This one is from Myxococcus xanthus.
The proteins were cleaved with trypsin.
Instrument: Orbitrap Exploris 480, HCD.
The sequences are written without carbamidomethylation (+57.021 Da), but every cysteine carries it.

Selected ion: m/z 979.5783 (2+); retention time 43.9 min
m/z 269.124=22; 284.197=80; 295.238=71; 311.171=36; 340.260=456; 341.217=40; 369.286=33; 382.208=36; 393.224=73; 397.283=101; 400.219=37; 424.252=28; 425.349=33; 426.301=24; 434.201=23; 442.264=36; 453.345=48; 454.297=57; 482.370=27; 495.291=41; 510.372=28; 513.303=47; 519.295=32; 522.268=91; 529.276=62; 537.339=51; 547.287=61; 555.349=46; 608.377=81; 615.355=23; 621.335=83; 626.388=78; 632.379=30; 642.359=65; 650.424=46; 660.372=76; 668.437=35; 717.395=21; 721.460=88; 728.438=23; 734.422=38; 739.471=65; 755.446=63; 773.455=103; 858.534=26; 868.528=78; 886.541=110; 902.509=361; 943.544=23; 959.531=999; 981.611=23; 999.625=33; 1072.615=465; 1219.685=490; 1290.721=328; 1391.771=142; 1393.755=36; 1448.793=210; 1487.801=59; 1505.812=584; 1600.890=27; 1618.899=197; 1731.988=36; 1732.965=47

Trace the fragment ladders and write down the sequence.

Precursor m/z 979.5783, charge 2+, neutral mass 1957.142 Da.

y series from the C-terminal end, starting value H2O + H+ (19.018):
y? 393.224: +374.206 = a gap (residues unknown)
y? 522.268: +129.044 = E
y? 621.335: +99.067 = V
y? 734.422: +113.087 = L/I
y? 902.509: +168.087 = tentatively A + P, order unknown
y? 959.531: +57.022 = G
y? 1072.615: +113.084 = L/I
y? 1219.685: +147.070 = F
y? 1290.721: +71.036 = A
y? 1391.771: +101.050 = T
y? 1448.793: +57.022 = G
y? 1505.812: +57.019 = G
y? 1618.899: +113.087 = L/I
y? 1731.988: +113.089 = L/I
From the final y ion to the full peptide (MH+): 226.16 = a gap consistent with L/I + L/I

b series | from N-terminus | start H+ (1.007):
b? 340.260: +339.253 = a gap (residues unknown)
b? 453.345: +113.085 = L/I
b? 668.437: +215.092 = tentatively N + T, or Q + S, order unknown
b? 739.471: +71.034 = A
b? 886.541: +147.070 = F
b? 999.625: +113.084 = L/I

Combined: <gap 226.16>LLGGTAFLG<gap 168.087>LVE<gap 374.206>. These steps give only the mass of each gap. L stands for leucine or isoleucine, which have the same mass.

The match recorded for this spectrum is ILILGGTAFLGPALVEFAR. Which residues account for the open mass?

IL accounts for the 226.16 gap (calc. 226.168).
PA accounts for the 168.087 gap (calc. 168.090).
FAR accounts for the 374.206 gap (calc. 374.207).
Whole peptide: calculated 1957.140 Da, measured 1957.142.

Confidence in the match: 99%
Peak annotations:
* 393.22 = y3
* 522.27 = y4
* 621.34 = y5
* 734.42 = y6
* 902.51 = y8
* 959.53 = y9
* 1072.62 = y10
* 1219.69 = y11
* 1290.72 = y12
* 1391.77 = y13
* 1448.79 = y14
* 1505.81 = y15
* 1618.90 = y16
* 1731.99 = y17
* 340.26 = b3
* 453.35 = b4
* 668.44 = b7
* 739.47 = b8
* 886.54 = b9
* 999.63 = b10
* 717.40 = y6-NH3
* 1487.80 = y15-H2O
* 1600.89 = y16-H2O
* 650.42 = b7-H2O
* 721.46 = b8-H2O
* 868.53 = b9-H2O
* 981.61 = b10-H2O
* 425.35 = a4
* 284.20 = int ILG
* 341.22 = int ILGG
* 397.28 = int LILG